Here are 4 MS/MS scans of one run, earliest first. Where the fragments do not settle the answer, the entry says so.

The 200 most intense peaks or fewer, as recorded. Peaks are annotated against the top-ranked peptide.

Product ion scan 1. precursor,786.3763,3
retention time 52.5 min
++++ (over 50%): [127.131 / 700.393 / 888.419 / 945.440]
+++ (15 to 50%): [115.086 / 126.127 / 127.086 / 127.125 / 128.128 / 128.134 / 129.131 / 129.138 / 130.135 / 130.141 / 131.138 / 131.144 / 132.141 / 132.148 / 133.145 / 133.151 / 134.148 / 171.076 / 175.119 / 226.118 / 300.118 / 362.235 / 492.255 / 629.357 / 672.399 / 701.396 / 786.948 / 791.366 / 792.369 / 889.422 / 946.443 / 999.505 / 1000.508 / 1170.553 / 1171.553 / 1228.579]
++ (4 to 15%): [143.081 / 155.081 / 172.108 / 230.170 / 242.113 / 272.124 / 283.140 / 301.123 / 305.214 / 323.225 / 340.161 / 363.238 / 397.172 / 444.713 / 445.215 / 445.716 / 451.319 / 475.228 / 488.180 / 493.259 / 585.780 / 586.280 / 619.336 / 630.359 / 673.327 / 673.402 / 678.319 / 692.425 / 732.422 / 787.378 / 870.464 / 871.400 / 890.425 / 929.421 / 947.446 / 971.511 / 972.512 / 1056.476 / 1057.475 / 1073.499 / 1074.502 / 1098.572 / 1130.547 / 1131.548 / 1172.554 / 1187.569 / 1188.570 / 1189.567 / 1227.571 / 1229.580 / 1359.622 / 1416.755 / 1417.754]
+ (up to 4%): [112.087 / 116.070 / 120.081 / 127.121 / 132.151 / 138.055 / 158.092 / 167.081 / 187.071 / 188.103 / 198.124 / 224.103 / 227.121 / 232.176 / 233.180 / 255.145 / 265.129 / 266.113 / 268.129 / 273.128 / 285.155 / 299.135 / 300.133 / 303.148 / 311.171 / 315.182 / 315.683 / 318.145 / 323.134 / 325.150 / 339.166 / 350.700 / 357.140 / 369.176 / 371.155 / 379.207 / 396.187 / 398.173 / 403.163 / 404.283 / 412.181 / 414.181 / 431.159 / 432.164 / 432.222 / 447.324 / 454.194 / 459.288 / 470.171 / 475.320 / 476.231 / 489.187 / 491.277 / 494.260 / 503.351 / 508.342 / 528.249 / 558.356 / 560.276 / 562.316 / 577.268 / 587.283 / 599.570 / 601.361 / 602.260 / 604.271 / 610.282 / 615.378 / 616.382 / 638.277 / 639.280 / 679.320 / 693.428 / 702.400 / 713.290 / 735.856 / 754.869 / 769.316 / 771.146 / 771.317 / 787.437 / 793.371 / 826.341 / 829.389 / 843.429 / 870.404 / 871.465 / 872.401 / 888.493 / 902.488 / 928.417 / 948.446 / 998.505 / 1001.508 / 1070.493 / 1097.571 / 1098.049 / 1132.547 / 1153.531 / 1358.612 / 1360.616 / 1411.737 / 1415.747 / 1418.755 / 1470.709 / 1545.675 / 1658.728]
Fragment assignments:
175.119 → y1+ +R
379.207 → y3+ +GF
492.255 → y4+ +P[+15.9949]
678.319 → y6+ +GE
791.366 → y7+ +P[+15.9949]
396.187 → y7++
888.419 → y8+ +P
444.713 → y8++
945.440 → y9+ +G
1073.499 → y10+ +Q
1170.553 → y11+ +P
585.780 → y11++
1227.571 → y12+ +G
1358.612 → y13+ +M
362.235 → b1+ +[+304.2071]-G
459.288 → b2+ +P
629.357 → b4+ +P[+15.9949]G
700.393 → b5+ +A
870.464 → b7+ +P[+15.9949]G
999.505 → b8+ +E
1130.547 → b9+ +M
1187.569 → b10+ +G
158.092 → y1-NH3+
475.228 → y4-NH3+
604.271 → y5-NH3+
870.404 → y8-H2O+
871.400 → y8-NH3+
928.417 → y9-NH3+
1056.476 → y10-NH3+
528.249 → y10-H2O++
1153.531 → y11-NH3+
577.268 → y11-NH3++
601.361 → a4+
672.399 → a5+
971.511 → a8+
127.086 → int. GP-CO
143.081 → int. P[+15.9949]G-CO
155.081 → int. GP
171.076 → int. P[+15.9949]G
187.071 → int. GE
198.124 → int. PQ-CO
226.118 → int. PQ
242.113 → int. P[+15.9949]GA
268.129 → int. PP[+15.9949]G
283.140 → int. GPQ
299.135 → int. GAP[+15.9949]G
300.118 → int. P[+15.9949]GE
318.145 → int. P[+15.9949]GF
325.150 → int. GPP[+15.9949]G
339.166 → int. PP[+15.9949]GA
340.161 → int. GPQG
357.140 → int. GEP[+15.9949]G
371.155 → int. AP[+15.9949]GE
397.172 → int. PP[+15.9949]GE
412.181 → int. P[+15.9949]GAP[+15.9949]G
414.181 → int. MGPQ
431.159 → int. P[+15.9949]GEM
488.180 → int. P[+15.9949]GEMG
112.087 → imm. R-NH3
120.081 → imm. F
305.214 → intact tag
126.127 → reporter
127.121 → reporter
127.125 → reporter
127.131 → reporter
128.128 → reporter
128.134 → reporter
129.131 → reporter
129.138 → reporter
130.135 → reporter
130.141 → reporter
131.138 → reporter
131.144 → reporter
132.141 → reporter
132.148 → reporter
132.151 → reporter
133.145 → reporter
133.151 → reporter
134.148 → reporter
227.121 → int. PQ isotope
301.123 → int. P[+15.9949]GE isotope
363.238 → b1+ isotope
398.173 → int. PP[+15.9949]GE isotope
432.164 → int. P[+15.9949]GEM isotope
445.215 → y8++ isotope
445.716 → y8++ 2nd isotope
476.231 → y4-NH3+ isotope
489.187 → int. P[+15.9949]GEMG isotope
493.259 → y4+ isotope
494.260 → y4+ 2nd isotope
586.280 → y11++ isotope
630.359 → b4+ isotope
673.402 → a5+ isotope
679.320 → y6+ isotope
701.396 → b5+ isotope
702.400 → b5+ 2nd isotope
792.369 → y7+ isotope
793.371 → y7+ 2nd isotope
871.465 → b7+ isotope
872.401 → y8-NH3+ isotope
889.422 → y8+ isotope
890.425 → y8+ 2nd isotope
946.443 → y9+ isotope
947.446 → y9+ 2nd isotope
948.446 → y9+ 3rd isotope
972.512 → a8+ isotope
1000.508 → b8+ isotope
1001.508 → b8+ 2nd isotope
1057.475 → y10-NH3+ isotope
1074.502 → y10+ isotope
1131.548 → b9+ isotope
1132.547 → b9+ 2nd isotope
1171.553 → y11+ isotope
1172.554 → y11+ 2nd isotope
1188.570 → b10+ isotope
1189.567 → b10+ 2nd isotope
1228.579 → y12+ isotope
1229.580 → y12+ 2nd isotope
Peptide matches:
#1 [+304.2071]-GPP[+15.9949]GAP[+15.9949]GEMGPQGPP[+15.9949]GEP[+15.9949]GFR | 75%

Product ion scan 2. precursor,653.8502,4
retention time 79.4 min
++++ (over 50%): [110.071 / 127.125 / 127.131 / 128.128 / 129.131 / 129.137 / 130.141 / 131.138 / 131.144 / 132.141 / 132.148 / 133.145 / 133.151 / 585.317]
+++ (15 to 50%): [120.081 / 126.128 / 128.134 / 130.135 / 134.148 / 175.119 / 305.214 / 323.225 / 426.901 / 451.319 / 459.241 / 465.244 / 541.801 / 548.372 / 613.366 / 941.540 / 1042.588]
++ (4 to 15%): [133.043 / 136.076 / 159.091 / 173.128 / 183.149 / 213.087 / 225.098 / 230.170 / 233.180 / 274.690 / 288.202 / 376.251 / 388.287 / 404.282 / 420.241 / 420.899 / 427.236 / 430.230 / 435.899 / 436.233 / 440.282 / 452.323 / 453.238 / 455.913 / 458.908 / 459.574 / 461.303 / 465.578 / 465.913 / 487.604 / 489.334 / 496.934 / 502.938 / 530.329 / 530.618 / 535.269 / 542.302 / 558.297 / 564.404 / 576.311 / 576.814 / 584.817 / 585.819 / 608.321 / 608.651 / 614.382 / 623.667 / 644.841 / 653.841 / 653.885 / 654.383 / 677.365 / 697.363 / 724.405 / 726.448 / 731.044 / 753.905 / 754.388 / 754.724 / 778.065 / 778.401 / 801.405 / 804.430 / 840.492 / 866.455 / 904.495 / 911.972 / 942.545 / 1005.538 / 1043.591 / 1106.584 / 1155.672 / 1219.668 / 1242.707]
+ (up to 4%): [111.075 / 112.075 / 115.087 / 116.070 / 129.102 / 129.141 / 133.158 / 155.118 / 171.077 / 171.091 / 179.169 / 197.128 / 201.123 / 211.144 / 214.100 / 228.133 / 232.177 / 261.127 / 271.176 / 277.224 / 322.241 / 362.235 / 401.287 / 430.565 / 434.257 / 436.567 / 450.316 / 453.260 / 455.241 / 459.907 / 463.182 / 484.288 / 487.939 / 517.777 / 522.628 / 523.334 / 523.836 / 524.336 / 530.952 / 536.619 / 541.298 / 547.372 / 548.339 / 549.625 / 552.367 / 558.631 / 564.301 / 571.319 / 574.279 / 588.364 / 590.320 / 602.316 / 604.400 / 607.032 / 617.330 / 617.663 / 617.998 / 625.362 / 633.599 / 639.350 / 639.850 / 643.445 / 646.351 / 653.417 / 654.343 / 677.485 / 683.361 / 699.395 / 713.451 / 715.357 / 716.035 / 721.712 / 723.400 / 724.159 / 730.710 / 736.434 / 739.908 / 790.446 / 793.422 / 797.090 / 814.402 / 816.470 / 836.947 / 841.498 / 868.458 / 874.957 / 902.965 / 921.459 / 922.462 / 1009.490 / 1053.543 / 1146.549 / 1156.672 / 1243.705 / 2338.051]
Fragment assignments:
175.119 → y1+ +R
288.202 → y2+ +L
401.287 → y3+ +I
530.329 → y4+ +E
677.365 → y5+ +M[+15.9949]
790.446 → y6+ +I
904.495 → y7+ +N
1005.538 → y8+ +T
1106.584 → y9+ +T
1219.668 → y10+ +L
420.241 → b1+ +[+304.2071]-N[+0.9840]
535.269 → b2+ +N[+0.9840]
484.288 → b3++ +K[+304.2071]
541.801 → b4++ +D
585.317 → b5++ +S
436.233 → b6+++ +H
697.363 → b7++ +S
465.244 → b7+++
753.905 → b8++ +L
502.938 → b8+++
804.430 → b9++ +T
536.619 → b9+++
911.972 → b11++ +TN
608.321 → b11+++
271.176 → y2-NH3+
613.366 → y5-CH4SO+
726.448 → y6-CH4SO+
840.492 → y7-CH4SO+
941.540 → y8-CH4SO+
1042.588 → y9-CH4SO+
1155.672 → y10-CH4SO+
1242.707 → y11-CH4SO+
814.402 → y14-H2O++
576.311 → b5-H2O++
644.841 → b6-H2O++
902.965 → b11-H2O++
430.230 → int. LTTN
110.071 → imm. H
305.214 → intact tag
126.128 → reporter
127.125 → reporter
127.131 → reporter
128.128 → reporter
128.134 → reporter
129.131 → reporter
129.137 → reporter
129.141 → reporter
130.135 → reporter
130.141 → reporter
131.138 → reporter
131.144 → reporter
132.141 → reporter
132.148 → reporter
133.145 → reporter
133.151 → reporter
133.158 → reporter
134.148 → reporter
111.075 → imm. H isotope
436.567 → b6+++ isotope
465.578 → b7+++ isotope
465.913 → b7+++ 2nd isotope
542.302 → b4++ isotope
576.814 → b5-H2O++ isotope
585.819 → b5++ isotope
608.651 → b11+++ isotope
841.498 → y7-CH4SO+ isotope
942.545 → y8-CH4SO+ isotope
1043.591 → y9-CH4SO+ isotope
1156.672 → y10-CH4SO+ isotope
1243.705 → y11-CH4SO+ isotope
Peptide matches:
#1 [+304.2071]-N[+0.9840]N[+0.9840]K[+304.2071]DSHSLTTNIM[+15.9949]EILR | 99%
Monoisotopic mass: 2611.3773 Da
Cleavages seen: 16 of 16
Stretches of unproven order: none

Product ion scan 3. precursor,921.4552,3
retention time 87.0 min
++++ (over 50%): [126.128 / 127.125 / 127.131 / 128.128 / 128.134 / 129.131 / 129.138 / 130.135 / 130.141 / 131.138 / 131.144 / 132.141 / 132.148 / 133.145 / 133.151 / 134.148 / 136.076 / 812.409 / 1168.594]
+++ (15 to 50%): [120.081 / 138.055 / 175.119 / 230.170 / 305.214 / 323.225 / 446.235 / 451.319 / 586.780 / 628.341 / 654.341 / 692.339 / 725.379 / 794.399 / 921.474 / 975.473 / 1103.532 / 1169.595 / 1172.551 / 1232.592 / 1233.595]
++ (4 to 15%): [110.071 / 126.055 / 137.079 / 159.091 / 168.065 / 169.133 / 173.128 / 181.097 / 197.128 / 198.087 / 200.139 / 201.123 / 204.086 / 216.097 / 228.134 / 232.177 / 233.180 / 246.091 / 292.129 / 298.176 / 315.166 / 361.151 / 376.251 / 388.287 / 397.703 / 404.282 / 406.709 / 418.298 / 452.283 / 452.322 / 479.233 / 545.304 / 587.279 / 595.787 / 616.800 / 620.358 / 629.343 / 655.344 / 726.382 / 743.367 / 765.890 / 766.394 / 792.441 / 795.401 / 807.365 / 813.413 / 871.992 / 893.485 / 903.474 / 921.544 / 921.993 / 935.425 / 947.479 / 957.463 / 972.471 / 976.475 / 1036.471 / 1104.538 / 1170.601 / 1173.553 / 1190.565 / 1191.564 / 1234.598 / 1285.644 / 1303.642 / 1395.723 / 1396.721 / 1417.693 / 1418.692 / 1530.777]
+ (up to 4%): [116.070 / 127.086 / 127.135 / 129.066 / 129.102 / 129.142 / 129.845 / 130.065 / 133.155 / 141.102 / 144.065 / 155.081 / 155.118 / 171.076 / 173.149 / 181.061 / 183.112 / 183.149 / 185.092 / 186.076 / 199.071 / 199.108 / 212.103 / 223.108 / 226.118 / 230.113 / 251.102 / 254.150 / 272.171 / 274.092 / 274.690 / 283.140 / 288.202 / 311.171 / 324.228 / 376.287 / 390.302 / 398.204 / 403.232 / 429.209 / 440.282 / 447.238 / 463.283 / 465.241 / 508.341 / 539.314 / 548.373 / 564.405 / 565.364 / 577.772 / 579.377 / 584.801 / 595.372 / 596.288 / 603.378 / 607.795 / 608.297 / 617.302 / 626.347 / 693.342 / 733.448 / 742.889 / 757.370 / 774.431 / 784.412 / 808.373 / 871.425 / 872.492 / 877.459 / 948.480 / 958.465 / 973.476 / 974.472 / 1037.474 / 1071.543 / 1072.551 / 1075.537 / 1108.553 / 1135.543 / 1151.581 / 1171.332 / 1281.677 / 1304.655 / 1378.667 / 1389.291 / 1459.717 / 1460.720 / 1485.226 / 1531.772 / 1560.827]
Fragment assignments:
175.119 → y1+ +R
446.235 → y4+ +PSS
545.304 → y5+ +V
692.339 → y6+ +M[+15.9949]
807.365 → y7+ +N[+0.9840]
935.425 → y8+ +Q
1036.471 → y9+ +T
1135.543 → y10+ +V
1232.592 → y11+ +P
616.800 → y11++
1459.717 → y13+ +NI
452.283 → b1+ +[+304.2071]-F
539.314 → b2+ +S
654.341 → b3+ +D
725.379 → b4+ +A
812.409 → b5+ +S
975.473 → b6+ +Y
1103.532 → b7+ +Q
1190.565 → b8+ +S
1303.642 → b9+ +I
1417.693 → b10+ +N
1530.777 → b11+ +I
429.209 → y4-NH3+
628.341 → y6-CH4SO+
743.367 → y7-CH4SO+
871.425 → y8-CH4SO+
972.471 → y9-CH4SO+
1071.543 → y10-CH4SO+
1168.594 → y11-CH4SO+
584.801 → y11-CH4SO++
607.795 → y11-H2O++
1281.677 → y12-CH4SO+
1395.723 → y13-CH4SO+
794.399 → b5-H2O+
957.463 → b6-H2O+
1172.551 → b8-H2O+
1285.644 → b9-H2O+
626.347 → a3+
784.412 → a5+
947.479 → a6+
1075.537 → a7+
169.133 → int. PV-CO
173.128 → int. SI-CO
183.112 → int. SI-H2O
185.092 → int. PS
197.128 → int. PV
198.087 → int. QS-H2O
200.139 → int. IN-CO
201.123 → int. SI
212.103 → int. TQ-H2O
216.097 → int. QS
223.108 → int. SY-CO
228.134 → int. IN
230.113 → int. TQ
251.102 → int. SY
292.129 → int. YQ
298.176 → int. PVT
315.166 → int. SIN
120.081 → imm. F
136.076 → imm. Y
305.214 → intact tag
126.128 → reporter
127.125 → reporter
127.131 → reporter
127.135 → reporter
128.128 → reporter
128.134 → reporter
129.131 → reporter
129.138 → reporter
129.142 → reporter
130.135 → reporter
130.141 → reporter
131.138 → reporter
131.144 → reporter
132.141 → reporter
132.148 → reporter
133.145 → reporter
133.151 → reporter
133.155 → reporter
134.148 → reporter
137.079 → imm. Y isotope
447.238 → y4+ isotope
608.297 → y11-H2O++ isotope
617.302 → y11++ isotope
629.343 → y6-CH4SO+ isotope
655.344 → b3+ isotope
693.342 → y6+ isotope
726.382 → b4+ isotope
795.401 → b5-H2O+ isotope
808.373 → y7+ isotope
813.413 → b5+ isotope
948.480 → a6+ isotope
958.465 → b6-H2O+ isotope
973.476 → y9-CH4SO+ isotope
974.472 → y9-CH4SO+ 2nd isotope
976.475 → b6+ isotope
1037.474 → y9+ isotope
1072.551 → y10-CH4SO+ isotope
1104.538 → b7+ isotope
1169.595 → y11-CH4SO+ isotope
1170.601 → y11-CH4SO+ 2nd isotope
1173.553 → b8-H2O+ isotope
1191.564 → b8+ isotope
1233.595 → y11+ isotope
1234.598 → y11+ 2nd isotope
1304.655 → b9+ isotope
1396.721 → y13-CH4SO+ isotope
1418.692 → b10+ isotope
1460.720 → y13+ isotope
1531.772 → b11+ isotope
Peptide matches:
#1 [+304.2071]-FSDASYQSINIPVTQN[+0.9840]M[+15.9949]VPSSR | 98%
Monoisotopic mass: 2761.3554 Da
Cleavages seen: 19 of 21
Stretches of unproven order: P19-S21

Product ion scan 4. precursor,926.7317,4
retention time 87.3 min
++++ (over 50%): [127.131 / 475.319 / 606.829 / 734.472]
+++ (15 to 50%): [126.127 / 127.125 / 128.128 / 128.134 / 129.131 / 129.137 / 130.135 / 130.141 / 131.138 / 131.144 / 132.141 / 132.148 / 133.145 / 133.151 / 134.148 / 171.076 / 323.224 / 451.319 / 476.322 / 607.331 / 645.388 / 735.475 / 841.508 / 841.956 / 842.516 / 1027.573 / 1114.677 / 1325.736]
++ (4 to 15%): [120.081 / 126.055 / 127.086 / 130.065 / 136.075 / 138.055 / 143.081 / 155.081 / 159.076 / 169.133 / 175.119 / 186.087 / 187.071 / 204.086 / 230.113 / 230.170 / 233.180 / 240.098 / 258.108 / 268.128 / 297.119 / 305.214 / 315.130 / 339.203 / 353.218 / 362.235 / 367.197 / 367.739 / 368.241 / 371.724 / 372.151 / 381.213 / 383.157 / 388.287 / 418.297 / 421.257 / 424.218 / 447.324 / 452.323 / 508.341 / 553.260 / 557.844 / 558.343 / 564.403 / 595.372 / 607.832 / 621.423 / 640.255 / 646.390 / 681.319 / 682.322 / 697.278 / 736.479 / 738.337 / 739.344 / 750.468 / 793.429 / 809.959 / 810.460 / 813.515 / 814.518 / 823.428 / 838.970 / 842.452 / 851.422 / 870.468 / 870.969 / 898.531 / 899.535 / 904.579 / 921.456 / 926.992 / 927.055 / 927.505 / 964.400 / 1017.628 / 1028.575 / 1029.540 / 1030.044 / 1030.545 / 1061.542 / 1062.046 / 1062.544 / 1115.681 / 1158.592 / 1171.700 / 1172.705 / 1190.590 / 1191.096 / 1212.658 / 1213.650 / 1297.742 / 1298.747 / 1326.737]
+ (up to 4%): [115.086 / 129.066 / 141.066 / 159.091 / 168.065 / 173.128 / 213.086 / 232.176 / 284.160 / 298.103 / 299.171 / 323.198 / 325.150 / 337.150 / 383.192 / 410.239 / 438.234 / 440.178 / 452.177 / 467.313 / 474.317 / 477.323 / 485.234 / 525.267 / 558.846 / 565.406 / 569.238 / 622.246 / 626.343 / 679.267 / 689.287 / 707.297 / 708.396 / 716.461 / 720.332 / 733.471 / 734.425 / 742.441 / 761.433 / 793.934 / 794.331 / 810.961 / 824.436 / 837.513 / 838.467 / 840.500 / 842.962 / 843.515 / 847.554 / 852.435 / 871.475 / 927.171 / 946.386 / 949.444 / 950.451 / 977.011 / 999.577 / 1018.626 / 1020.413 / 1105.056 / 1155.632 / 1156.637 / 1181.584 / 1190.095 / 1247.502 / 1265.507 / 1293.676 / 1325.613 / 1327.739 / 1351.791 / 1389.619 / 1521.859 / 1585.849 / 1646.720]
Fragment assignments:
451.319 → y1+ +K[+304.2071]
564.403 → y2+ +L
621.423 → y3+ +G
734.472 → y4+ +P[+15.9949]
367.739 → y4++
847.554 → y5+ +L
904.579 → y6+ +G
1017.628 → y7+ +P[+15.9949]
1114.677 → y8+ +P
557.844 → y8++
1171.700 → y9+ +G
708.396 → y11++ +PM[+15.9949]
1585.849 → y13+ +P[+15.9949]G
793.429 → y13++
841.956 → y14++ +P
870.468 → y15++ +G
1061.542 → y19++
1105.056 → y20++ +S
1190.095 → y22++ +P[+15.9949]G
362.235 → b1+ +[+304.2071]-G
475.319 → b2+ +I
645.388 → b4+ +P[+15.9949]G
742.441 → b5+ +P
841.508 → b6+ +V
898.531 → b7+ +G
1027.573 → b8+ +E
1155.632 → b9+ +Q
1212.658 → b10+ +G
1325.736 → b11+ +L
716.461 → y4-H2O+
1351.791 → y11-CH4SO+
1521.859 → y13-CH4SO+
761.433 → y13-CH4SO++
809.959 → y14-CH4SO++
838.467 → y15-CH4SO++
1029.540 → y19-CH4SO++
1181.584 → y22-NH3++
447.324 → a2+
813.515 → a6+
999.577 → a8+
1297.742 → a11+
127.086 → int. GP-CO
143.081 → int. P[+15.9949]G-CO
155.081 → int. GP
159.076 → int. GE-CO
171.076 → int. P[+15.9949]G
186.087 → int. QG
187.071 → int. GE
213.086 → int. PD
230.113 → int. EQ-CO
240.098 → int. EQ-H2O
258.108 → int. EQ
268.128 → int. P[+15.9949]GP
284.160 → int. IP[+15.9949]G
297.119 → int. GEQ-H2O
299.171 → int. QGL
315.130 → int. GEQ
325.150 → int. GPP[+15.9949]G
367.197 → int. P[+15.9949]GPV
372.151 → int. GEQG
381.213 → int. IP[+15.9949]GP
383.157 → int. P[+15.9949]GPD
383.192 → int. PVGE
424.218 → int. P[+15.9949]GPVG
440.178 → int. P[+15.9949]GPDG
553.260 → int. P[+15.9949]GPVGE
569.238 → int. PP[+15.9949]GPM[+15.9949]G
305.214 → intact tag
126.127 → reporter
127.125 → reporter
127.131 → reporter
128.128 → reporter
128.134 → reporter
129.131 → reporter
129.137 → reporter
130.135 → reporter
130.141 → reporter
131.138 → reporter
131.144 → reporter
132.141 → reporter
132.148 → reporter
133.145 → reporter
133.151 → reporter
134.148 → reporter
368.241 → y4++ isotope
452.323 → y1+ isotope
476.322 → b2+ isotope
477.323 → b2+ 2nd isotope
558.343 → y8++ isotope
558.846 → y8++ 2nd isotope
565.406 → y2+ isotope
646.390 → b4+ isotope
735.475 → y4+ isotope
736.479 → y4+ 2nd isotope
793.934 → y13++ isotope
810.460 → y14-CH4SO++ isotope
810.961 → y14-CH4SO++ 2nd isotope
814.518 → a6+ isotope
838.970 → y15-CH4SO++ isotope
842.452 → y14++ isotope
842.516 → b6+ isotope
842.962 → y14++ 2nd isotope
843.515 → b6+ 2nd isotope
870.969 → y15++ isotope
871.475 → y15++ 2nd isotope
899.535 → b7+ isotope
1018.626 → y7+ isotope
1028.575 → b8+ isotope
1030.044 → y19-CH4SO++ isotope
1030.545 → y19-CH4SO++ 2nd isotope
1062.046 → y19++ isotope
1062.544 → y19++ 2nd isotope
1115.681 → y8+ isotope
1156.637 → b9+ isotope
1172.705 → y9+ isotope
1190.590 → y22++ isotope
1191.096 → y22++ 2nd isotope
1298.747 → a11+ isotope
1326.737 → b11+ isotope
1327.739 → b11+ 2nd isotope
Peptide matches:
#1 [+304.2071]-GIP[+15.9949]GPVGEQGLP[+15.9949]GSP[+15.9949]GPDGPP[+15.9949]GPM[+15.9949]GPP[+15.9949]GLP[+15.9949]GLK[+304.2071] | 50%
#2 [+304.2071]-GIP[+15.9949]GPVGEQGLP[+15.9949]GSP[+15.9949]GPDGPP[+15.9949]GP[+15.9949]MGPP[+15.9949]GLP[+15.9949]GLK[+304.2071] | 20%

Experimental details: The sample was obtained from Homo sapiens. The sample was digested using trypsin. The instrument in this experiment was Orbitrap Exploris 480; ions were fragmented by HCD.